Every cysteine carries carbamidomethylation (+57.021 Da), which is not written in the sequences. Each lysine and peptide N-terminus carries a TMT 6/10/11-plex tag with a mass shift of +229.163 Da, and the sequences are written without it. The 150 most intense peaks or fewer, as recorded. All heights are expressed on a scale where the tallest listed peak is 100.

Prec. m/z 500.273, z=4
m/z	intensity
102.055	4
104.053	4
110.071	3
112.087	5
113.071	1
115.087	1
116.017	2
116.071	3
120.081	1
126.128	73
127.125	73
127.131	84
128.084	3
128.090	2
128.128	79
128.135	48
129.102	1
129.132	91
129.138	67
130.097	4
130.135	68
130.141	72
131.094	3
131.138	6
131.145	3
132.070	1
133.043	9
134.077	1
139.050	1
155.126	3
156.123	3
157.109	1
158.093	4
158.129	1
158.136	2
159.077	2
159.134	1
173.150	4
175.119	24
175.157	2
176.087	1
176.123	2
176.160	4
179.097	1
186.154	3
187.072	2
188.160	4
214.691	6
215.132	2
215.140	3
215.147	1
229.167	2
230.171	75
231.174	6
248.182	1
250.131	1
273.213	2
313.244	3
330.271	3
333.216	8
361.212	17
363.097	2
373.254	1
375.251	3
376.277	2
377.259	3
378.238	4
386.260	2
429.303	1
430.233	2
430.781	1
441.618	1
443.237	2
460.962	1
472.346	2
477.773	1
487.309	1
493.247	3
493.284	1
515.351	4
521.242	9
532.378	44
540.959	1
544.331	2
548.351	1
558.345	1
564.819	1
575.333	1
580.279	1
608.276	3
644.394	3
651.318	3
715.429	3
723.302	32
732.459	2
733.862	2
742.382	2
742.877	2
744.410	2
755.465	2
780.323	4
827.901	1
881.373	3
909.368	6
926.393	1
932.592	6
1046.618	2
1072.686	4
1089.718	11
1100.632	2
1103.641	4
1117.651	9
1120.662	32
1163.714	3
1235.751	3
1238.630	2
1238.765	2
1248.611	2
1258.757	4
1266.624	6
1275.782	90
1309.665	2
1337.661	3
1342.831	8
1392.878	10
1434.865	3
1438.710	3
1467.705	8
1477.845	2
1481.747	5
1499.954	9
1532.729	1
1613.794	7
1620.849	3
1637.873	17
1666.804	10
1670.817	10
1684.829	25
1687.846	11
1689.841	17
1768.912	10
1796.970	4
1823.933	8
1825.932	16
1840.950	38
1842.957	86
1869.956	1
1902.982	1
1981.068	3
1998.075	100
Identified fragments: 175.119 is y1 +R | 532.378 is y2 +K | 732.459 is y4 +AE | 1089.718 is y5 +K | 1275.782 is y7 +GE | 1477.845 is y9 +SD | 493.284 is y9+++ | 1637.873 is y10 +C | 361.212 is b1 +M | 521.242 is b2 +C | 608.276 is b3 +S | 723.302 is b4 +D | 780.323 is b5 +G | 909.368 is b6 +E | 1266.624 is b7 +K | 1337.661 is b8 +A | 733.862 is b9++ +E | 157.109 is y1-H2O | 158.093 is y1-NH3 | 515.351 is y2-NH3 | 644.394 is y3-NH3 | 715.429 is y4-NH3 | 1072.686 is y5-NH3 | 1258.757 is y7-NH3 | 1620.849 is y10-NH3 | 1248.611 is b7-H2O | 333.216 is a1 | 493.247 is a2 | 580.279 is a3 | 881.373 is a6 | 1238.630 is a7 | 1309.665 is a8 | 1998.075 is parent | 363.097 is internal CSD | 544.331 is internal GEK | 558.345 is internal EKA | 102.055 is imm. E | 104.053 is imm. M | 112.087 is imm. R-NH3 | 133.043 is imm. C(cam) | 230.171 is cleaved tag | 126.128 is reporter | 127.125 is reporter | 127.131 is reporter | 128.128 is reporter | 128.135 is reporter | 129.132 is reporter | 129.138 is reporter | 130.135 is reporter | 130.141 is reporter | 131.138 is reporter | 131.145 is reporter | 176.123 is y1 iso1 | 231.174 is cleaved tag iso1
Ranked matches:
- MCSDGEKAEKR [99%]
PTMs: only the fixed ones | Calculated monoisotopic mass: 1997.0643 Da | Intensity explained: 71% | Taxon: Homo sapiens | Observed mass: 1997.063 Da | Residues whose order the peaks leave open: none

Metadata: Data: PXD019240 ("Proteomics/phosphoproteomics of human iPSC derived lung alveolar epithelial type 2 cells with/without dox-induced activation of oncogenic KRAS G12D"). Source organism: Homo sapiens. Sample conditions: strain: iPSC line with NKX2-1 GFP and SFTPC tdTomato reporters; material: iPSC-derived alveolar epithelial type 2 cells; genotype: doxycycline-inducible KRAS G12D in AAVS1; extract: whole proteome; tmt mix: doxycycline vs vehicle. The digest was prepared with trypsin. Instrument: Q Exactive HF-X. Fragments with a clear isotope pattern were recalculated as singly charged ions.